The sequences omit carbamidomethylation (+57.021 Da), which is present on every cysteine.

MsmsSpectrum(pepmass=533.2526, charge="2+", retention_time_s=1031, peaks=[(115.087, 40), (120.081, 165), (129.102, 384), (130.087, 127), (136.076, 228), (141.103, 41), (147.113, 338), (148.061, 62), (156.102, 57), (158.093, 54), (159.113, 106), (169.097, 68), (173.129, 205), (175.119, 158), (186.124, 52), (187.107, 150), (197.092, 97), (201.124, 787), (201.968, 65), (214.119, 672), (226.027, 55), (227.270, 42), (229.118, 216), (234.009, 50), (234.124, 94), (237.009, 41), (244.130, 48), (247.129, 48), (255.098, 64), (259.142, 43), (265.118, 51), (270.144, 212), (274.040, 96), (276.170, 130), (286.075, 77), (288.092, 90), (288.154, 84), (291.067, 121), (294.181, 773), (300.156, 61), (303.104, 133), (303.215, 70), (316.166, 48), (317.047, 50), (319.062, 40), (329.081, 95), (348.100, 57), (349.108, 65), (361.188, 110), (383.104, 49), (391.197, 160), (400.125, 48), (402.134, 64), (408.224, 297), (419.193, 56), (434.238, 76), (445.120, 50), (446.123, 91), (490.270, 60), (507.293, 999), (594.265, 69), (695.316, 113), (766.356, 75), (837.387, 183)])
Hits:
1. DIAATCSATR (prob. 99%)
Modified residues: only the fixed ones
Elemental formula: C41H72N14O17S
Calculated mass: 1064.4921 Da
Mass error: -1.3 ppm
Explained intensity: 22%
Bond coverage: 7 of 9
Protein: Rho-type guanine nucleotide exchange factor, isoform F (RtGEF, A8DZ19)
Protein's organism: Drosophila melanogaster
Observed mass: 1064.491 Da
Order not fixed by the main ion series: D1-I2, S7-A8
Fragment assignments: 158.093 y1-NH3+, 175.119 y1+, 201.124 a2+, 229.118 b2+, 244.130 internal AAT, 259.142 y2-NH3+, 276.170 y2+, 300.156 b3+, 419.193 y8++, 434.238 y4+, 594.265 y5+, 695.316 y6+, 766.356 y7+, 837.387 y8+

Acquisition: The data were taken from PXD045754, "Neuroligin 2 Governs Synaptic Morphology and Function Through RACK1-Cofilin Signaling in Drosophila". The sample material stems from Drosophila melanogaster. The sample: extract: affinity pull-down. Proteolysis was carried out with trypsin. Run on Q Exactive, fragmented with HCD.